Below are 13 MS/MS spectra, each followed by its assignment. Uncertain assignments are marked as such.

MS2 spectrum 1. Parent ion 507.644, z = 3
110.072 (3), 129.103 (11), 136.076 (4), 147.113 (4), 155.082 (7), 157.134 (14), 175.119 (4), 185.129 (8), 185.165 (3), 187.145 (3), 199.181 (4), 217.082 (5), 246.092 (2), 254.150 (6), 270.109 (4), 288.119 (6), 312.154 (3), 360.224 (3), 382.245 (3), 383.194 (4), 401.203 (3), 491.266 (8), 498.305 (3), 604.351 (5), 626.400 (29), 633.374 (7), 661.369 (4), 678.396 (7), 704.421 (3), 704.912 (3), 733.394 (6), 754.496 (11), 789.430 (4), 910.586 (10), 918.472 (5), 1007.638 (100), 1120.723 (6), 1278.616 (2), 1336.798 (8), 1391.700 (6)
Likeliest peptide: LADTLPGVKPQLLR, probability 99%
Measured neutral mass: 1519.910 Da
Fragment matches: y1 at 175.119; y5 at 626.400; y6 at 754.496; y8 at 910.586; y9 at 1007.638; y10 at 1120.723; y12 at 1336.798; y13++ at 704.421; b2 at 185.129; b4 at 401.203; b4-H2O at 383.194; a2 at 157.134; internal PG at 155.082; internal DT at 217.082; internal PGV at 254.150; internal ADT-H2O at 270.109; internal ADT at 288.119; internal PGVK at 382.245

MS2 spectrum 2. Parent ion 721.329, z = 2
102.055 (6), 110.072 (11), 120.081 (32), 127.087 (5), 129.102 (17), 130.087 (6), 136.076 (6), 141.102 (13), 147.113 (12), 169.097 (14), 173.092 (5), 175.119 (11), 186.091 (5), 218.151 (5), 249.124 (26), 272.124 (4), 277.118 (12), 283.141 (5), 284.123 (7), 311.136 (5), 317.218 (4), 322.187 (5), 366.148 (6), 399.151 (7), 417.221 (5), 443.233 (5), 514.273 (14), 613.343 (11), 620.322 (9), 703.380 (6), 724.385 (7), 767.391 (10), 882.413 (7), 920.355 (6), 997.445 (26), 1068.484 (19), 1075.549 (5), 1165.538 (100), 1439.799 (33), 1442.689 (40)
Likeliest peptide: FEPADDFSSEAVK, probability 99%
Taxon: Enterobacter cloacae
Measured neutral mass: 1440.643 Da
Fragment matches: y1 at 147.113; y3 at 317.218; y6 at 620.322; y7 at 767.391; y8 at 882.413; y9 at 997.445; y10 at 1068.484; y11 at 1165.538; b2 at 277.118; y1-H2O at 129.102; y1-NH3 at 130.087; a2 at 249.124; internal PA-CO at 141.102; internal PA at 169.097; internal PAD at 284.123; internal PADD at 399.151; E immonium at 102.055; F immonium at 120.081

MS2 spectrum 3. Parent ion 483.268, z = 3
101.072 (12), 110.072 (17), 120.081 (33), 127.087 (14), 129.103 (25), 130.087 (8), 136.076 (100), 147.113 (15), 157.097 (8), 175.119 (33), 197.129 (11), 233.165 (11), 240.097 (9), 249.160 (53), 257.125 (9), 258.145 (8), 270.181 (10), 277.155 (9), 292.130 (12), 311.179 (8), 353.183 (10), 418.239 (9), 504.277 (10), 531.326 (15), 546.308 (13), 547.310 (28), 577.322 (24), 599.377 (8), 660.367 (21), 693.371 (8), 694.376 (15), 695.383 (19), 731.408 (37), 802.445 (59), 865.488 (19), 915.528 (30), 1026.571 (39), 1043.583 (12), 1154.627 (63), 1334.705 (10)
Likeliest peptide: LYQQLAAELKDR, probability 99%
Measured neutral mass: 1446.782 Da
Fragment matches: y1 at 175.119; y3 at 418.239; y4 at 531.326; y5 at 660.367; y6 at 731.408; y7 at 802.445; y8 at 915.528; y9 at 1043.583; y11 at 1334.705; b2 at 277.155; y9-NH3 at 1026.571; y10-NH3 at 1154.627; y10-H2O++ at 577.322; a2 at 249.160; internal QQ at 257.125; internal YQ at 292.130; Q immonium at 101.072; Y immonium at 136.076

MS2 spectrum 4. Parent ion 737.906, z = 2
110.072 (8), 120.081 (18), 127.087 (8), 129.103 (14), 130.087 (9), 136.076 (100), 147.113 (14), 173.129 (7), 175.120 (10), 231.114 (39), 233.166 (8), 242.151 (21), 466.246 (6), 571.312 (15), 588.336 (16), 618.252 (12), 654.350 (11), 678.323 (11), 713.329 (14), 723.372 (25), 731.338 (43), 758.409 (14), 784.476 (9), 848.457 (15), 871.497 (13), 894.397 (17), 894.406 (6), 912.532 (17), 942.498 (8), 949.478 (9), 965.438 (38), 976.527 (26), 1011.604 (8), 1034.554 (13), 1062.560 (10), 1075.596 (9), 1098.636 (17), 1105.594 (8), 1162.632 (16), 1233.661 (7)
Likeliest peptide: GALASVQTM[+15.9949]IQLAR, probability 90%
Taxon: Enterobacter cloacae
Measured neutral mass: 1473.797 Da
Fragment matches: y1 at 175.120; y7 at 848.457; y8 at 976.527; y9 at 1075.596; y10 at 1162.632; y11 at 1233.661; b3 at 242.151; y8-CH4SO at 912.532; y9-CH4SO at 1011.604; y10-CH4SO at 1098.636

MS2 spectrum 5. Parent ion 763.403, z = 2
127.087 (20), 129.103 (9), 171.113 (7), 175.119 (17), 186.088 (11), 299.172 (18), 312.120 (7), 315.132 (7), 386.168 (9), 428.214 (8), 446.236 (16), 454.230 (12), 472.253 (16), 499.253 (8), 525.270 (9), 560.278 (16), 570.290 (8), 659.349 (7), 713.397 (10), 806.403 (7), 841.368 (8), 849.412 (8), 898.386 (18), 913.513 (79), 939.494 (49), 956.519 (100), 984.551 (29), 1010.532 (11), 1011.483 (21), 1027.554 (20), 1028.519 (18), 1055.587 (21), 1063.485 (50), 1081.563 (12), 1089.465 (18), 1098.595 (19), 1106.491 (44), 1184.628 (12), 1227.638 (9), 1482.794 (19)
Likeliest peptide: INQETNLLQPEAR, probability 70% or ANIENHIQTMRAK, probability 10%
Measured neutral mass: 1524.791 Da
Fragment matches, taking the likeliest candidate: y1 at 175.119; y4 at 472.253; y6 at 713.397

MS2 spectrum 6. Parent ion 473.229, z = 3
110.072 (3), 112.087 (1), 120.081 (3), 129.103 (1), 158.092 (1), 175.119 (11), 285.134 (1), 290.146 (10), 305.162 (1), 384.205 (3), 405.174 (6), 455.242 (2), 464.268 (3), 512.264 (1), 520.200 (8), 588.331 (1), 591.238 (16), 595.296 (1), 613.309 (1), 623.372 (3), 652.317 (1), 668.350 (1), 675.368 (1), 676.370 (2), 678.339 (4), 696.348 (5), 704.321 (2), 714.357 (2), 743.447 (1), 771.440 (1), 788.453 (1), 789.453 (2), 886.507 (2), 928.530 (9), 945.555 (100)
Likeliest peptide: VFHAGTTLADDDR, probability 99%
Taxon: Enterobacter cloacae
Measured neutral mass: 1416.665 Da
Fragment matches: y1 at 175.119; y2 at 290.146; y3 at 405.174; y4 at 520.200; y5 at 591.238; y6 at 704.321; b3 at 384.205; b4 at 455.242; b5 at 512.264; b6 at 613.309; b7 at 714.357; y1-NH3 at 158.092; b6-H2O at 595.296; b7-H2O at 696.348; H immonium at 110.072; R-NH3 immonium at 112.087; F immonium at 120.081

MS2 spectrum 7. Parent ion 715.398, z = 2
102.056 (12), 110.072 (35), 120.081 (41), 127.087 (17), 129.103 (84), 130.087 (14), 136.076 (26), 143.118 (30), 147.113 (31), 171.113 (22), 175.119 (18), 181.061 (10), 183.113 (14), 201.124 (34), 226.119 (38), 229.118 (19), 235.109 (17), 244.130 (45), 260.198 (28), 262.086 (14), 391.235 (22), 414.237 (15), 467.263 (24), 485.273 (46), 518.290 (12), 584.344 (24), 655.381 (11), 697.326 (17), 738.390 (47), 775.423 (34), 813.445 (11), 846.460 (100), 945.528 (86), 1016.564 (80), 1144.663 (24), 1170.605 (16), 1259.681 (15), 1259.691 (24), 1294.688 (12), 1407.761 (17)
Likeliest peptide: GIDKAVASAVEELK, probability 99%
Measured neutral mass: 1428.781 Da
Fragment matches: y1 at 147.113; y2 at 260.198; y7 at 775.423; y8 at 846.460; y9 at 945.528; y10 at 1016.564; y11 at 1144.663; y12 at 1259.681; b2 at 171.113; b4 at 414.237; b5 at 485.273; b6 at 584.344; b7 at 655.381; b9 at 813.445; b12 at 1170.605; y1-H2O at 129.103; y1-NH3 at 130.087; b5-H2O at 467.263; a2 at 143.118; internal ID-CO at 201.124; internal ID at 229.118; internal DK at 244.130; E immonium at 102.056

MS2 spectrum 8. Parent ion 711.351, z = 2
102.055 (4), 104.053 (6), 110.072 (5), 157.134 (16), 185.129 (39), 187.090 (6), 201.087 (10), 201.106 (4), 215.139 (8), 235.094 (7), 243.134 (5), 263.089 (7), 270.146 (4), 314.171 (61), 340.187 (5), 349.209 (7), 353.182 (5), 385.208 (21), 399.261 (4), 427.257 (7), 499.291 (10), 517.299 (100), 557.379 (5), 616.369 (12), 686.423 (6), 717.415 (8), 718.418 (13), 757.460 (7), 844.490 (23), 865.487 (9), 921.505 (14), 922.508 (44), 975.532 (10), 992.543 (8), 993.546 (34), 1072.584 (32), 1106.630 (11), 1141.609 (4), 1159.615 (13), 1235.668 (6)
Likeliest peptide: MMSPMSAEAIVVR, probability 99%
Taxon: Enterobacter cloacae
Measured neutral mass: 1420.687 Da
Fragment matches: y5 at 557.379; y6 at 686.423; y7 at 757.460; y8 at 844.490; y9 at 975.532; y10 at 1072.584; y11 at 1159.615; b2 at 263.089; y11-H2O at 1141.609; a2 at 235.094; internal EAI at 314.171; internal AEAI at 385.208; E immonium at 102.055; M immonium at 104.053

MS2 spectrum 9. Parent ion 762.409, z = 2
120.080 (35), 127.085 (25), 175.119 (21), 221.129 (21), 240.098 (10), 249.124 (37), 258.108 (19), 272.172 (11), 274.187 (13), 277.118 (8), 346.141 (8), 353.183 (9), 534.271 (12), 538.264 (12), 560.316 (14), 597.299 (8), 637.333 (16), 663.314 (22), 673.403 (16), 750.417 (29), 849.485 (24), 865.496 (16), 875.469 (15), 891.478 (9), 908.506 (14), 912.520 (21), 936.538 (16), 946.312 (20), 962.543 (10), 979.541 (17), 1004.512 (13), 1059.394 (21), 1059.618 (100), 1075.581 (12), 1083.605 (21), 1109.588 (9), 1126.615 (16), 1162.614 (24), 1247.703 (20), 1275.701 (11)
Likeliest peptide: TFLSYGLDELIPR, probability 98%
Taxon: Enterobacter cloacae
Measured neutral mass: 1522.803 Da
Fragment matches: y1 at 175.119; y2 at 272.172; y8 at 912.520; y9 at 1075.581; y10 at 1162.614; y11 at 1275.701; b2 at 249.124; a2 at 221.129; F immonium at 120.080
Probable second peptide in the scan: EFSTPLVLVFSER [z=2] - b2 at 277.118; y4 at 538.264; y5 at 637.333; y6 at 750.417; y7 at 849.485; y9 at 1059.618; y11 at 1247.703

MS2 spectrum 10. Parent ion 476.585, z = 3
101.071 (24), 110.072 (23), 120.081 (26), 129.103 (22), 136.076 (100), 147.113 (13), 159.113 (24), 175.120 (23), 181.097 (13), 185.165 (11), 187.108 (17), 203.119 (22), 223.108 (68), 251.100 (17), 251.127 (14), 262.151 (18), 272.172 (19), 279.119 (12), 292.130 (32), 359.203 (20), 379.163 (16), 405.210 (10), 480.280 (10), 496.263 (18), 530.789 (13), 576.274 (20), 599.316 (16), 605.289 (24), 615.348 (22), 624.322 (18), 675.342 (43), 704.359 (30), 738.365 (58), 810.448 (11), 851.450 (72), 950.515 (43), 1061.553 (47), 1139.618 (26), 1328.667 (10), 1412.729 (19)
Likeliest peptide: VSYQVLNQHSPR, probability 99%
Measured neutral mass: 1426.733 Da
Fragment matches: y1 at 175.120; y2 at 272.172; y3 at 359.203; y4 at 496.263; y5 at 624.322; y6 at 738.365; y7 at 851.450; y8 at 950.515; y11 at 1328.667; b2 at 187.108; y9-NH3 at 1061.553; y9-H2O++ at 530.789; a2 at 159.113; internal YQ at 292.130; internal SYQ at 379.163; Q immonium at 101.071; H immonium at 110.072; Y immonium at 136.076

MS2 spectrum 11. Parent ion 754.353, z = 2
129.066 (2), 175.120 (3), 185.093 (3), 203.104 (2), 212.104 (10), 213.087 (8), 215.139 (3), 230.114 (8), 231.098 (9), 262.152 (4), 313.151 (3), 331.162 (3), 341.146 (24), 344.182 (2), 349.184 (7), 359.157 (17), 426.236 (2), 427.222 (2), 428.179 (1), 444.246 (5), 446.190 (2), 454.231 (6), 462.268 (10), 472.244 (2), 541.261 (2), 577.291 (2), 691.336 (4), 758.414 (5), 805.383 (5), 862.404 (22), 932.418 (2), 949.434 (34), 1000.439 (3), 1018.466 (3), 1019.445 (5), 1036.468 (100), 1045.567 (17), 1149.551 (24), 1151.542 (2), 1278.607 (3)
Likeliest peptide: GATEISSGNNDLSSR, probability 99%
Measured neutral mass: 1506.691 Da
Fragment matches: y1 at 175.120; y2 at 262.152; y3 at 349.184; y4 at 462.268; y5 at 577.291; y6 at 691.336; y7 at 805.383; y8 at 862.404; y9 at 949.434; y10 at 1036.468; y11 at 1149.551; b2 at 129.066; b3 at 230.114; b4 at 359.157; b5 at 472.244; y10-H2O at 1018.466; y10-NH3 at 1019.445; b3-H2O at 212.104; b4-H2O at 341.146; b5-H2O at 454.231; b6-H2O at 541.261; a4 at 331.162; a5 at 444.246; internal TE-CO at 203.104; internal TE-H2O at 213.087; internal TE at 231.098; internal TEI at 344.182

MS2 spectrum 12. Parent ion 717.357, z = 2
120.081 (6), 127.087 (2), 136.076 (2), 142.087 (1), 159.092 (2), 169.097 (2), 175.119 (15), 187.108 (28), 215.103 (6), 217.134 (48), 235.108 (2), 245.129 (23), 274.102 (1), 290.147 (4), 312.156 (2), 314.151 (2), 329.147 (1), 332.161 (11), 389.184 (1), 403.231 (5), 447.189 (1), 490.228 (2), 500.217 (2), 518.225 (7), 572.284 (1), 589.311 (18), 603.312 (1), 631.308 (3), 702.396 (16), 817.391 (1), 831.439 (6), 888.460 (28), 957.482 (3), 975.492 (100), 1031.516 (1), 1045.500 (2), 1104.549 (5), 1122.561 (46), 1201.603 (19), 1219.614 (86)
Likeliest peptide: DVPFSGEIWIDR, probability 99%
Measured neutral mass: 1432.699 Da
Fragment matches: y1 at 175.119; y2 at 290.147; y3 at 403.231; y4 at 589.311; y5 at 702.396; y6 at 831.439; y7 at 888.460; y8 at 975.492; y9 at 1122.561; y10 at 1219.614; b2 at 215.103; b3 at 312.156; y4-NH3 at 572.284; y8-H2O at 957.482; y9-H2O at 1104.549; y10-H2O at 1201.603; a2 at 187.108; internal PF-CO at 217.134; internal FS at 235.108; internal PF at 245.129; internal SGE at 274.102; internal PFS-H2O at 314.151; internal PFS at 332.161; internal PFSG at 389.184; internal PFSGE at 518.225; internal PFSGEI at 631.308; F immonium at 120.081; W immonium at 159.092

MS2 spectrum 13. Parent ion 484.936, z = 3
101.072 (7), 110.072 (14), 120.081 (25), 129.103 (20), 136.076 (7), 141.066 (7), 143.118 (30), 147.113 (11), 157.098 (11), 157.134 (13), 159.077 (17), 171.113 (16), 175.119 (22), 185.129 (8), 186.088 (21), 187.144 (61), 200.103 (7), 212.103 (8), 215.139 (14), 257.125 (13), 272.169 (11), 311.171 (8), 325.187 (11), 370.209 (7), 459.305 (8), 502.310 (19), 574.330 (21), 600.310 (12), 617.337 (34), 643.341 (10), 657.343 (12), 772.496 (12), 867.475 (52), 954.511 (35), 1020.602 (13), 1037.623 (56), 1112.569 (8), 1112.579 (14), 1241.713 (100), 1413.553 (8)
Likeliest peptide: VGLASASPLHMLEK, probability 90%
Measured neutral mass: 1451.786 Da
Fragment matches: y1 at 147.113; y5 at 657.343; y7 at 867.475; y8 at 954.511; y10 at 1112.579; b2 at 157.098; a2 at 129.103; H immonium at 110.072

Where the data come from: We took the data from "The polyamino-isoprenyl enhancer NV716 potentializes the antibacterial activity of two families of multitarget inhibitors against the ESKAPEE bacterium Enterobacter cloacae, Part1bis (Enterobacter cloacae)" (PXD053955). The sample under study is from Enterobacter cloacae. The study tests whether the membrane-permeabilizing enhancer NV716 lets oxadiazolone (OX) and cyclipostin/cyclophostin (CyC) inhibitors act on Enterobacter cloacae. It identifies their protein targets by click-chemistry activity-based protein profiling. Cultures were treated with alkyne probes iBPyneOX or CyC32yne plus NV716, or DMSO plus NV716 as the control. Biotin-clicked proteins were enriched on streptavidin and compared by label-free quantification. Digestion was done with trypsin. Recorded on Q Exactive Plus. Processing: isotope clusters collapsed and converted to charge 1; other peaks left as measured.